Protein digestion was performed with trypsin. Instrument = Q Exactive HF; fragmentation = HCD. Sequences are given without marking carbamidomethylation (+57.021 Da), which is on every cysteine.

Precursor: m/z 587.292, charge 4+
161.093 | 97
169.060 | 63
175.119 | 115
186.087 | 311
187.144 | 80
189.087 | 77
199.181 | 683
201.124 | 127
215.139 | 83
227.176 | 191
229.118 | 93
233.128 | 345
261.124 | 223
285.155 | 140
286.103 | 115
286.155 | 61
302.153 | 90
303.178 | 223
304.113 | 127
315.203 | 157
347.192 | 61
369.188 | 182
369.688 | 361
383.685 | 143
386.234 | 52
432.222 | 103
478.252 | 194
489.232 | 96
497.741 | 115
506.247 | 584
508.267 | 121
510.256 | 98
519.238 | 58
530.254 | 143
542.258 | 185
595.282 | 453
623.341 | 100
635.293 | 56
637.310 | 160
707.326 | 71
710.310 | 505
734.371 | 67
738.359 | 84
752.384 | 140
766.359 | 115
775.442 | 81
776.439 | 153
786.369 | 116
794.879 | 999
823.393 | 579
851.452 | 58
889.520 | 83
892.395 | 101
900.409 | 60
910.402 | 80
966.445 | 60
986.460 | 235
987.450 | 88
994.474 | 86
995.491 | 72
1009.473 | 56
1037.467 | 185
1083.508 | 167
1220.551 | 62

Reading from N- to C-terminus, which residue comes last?
R = arginine.

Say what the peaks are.
| m/z | ion |
|---|---|
| 175.12 | y1 |
| 303.18 | y3 |
| 432.22 | y4 |
| 595.28 | y5 |
| 710.31 | y6 |
| 823.39 | y7 |
| 986.46 | y8 |
| 1083.51 | y9 |
| 542.26 | y9++ |
| 794.88 | y13++ |
| 530.25 | y13+++ |
| 966.45 | y16++ |
| 707.33 | y18+++ |
| 227.18 | b2 |
| 786.37 | y13-NH3++ |
| 199.18 | a2 |
| 161.09 | int(TS-CO) |
| 187.14 | int(LT-CO) |
| 189.09 | int(TS) |
| 201.12 | int(DI-CO) |
| 215.14 | int(LT) |
| 229.12 | int(DI) |
| 233.13 | int(PY-CO) |
| 261.12 | int(PY) |
| 286.10 | int(TSD-H2O) |
| 304.11 | int(TSD) |
| 369.19 | int(DPR) |
| 489.23 | int(PYID) |
| 506.25 | int(PRDH) |
| 766.36 | int(PRDHPY) |

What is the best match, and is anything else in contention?
1. LLTSDIDPRDHPYIDYEAGR | almost certain, 99%
Probably mixed in: RFGFEEGSVELYAEK [z=3] - y3 347.19, b4 508.27, y4 510.26, y5 623.34, b5 637.31, y6 752.38, y7 851.45, b8 910.40, b9 1009.47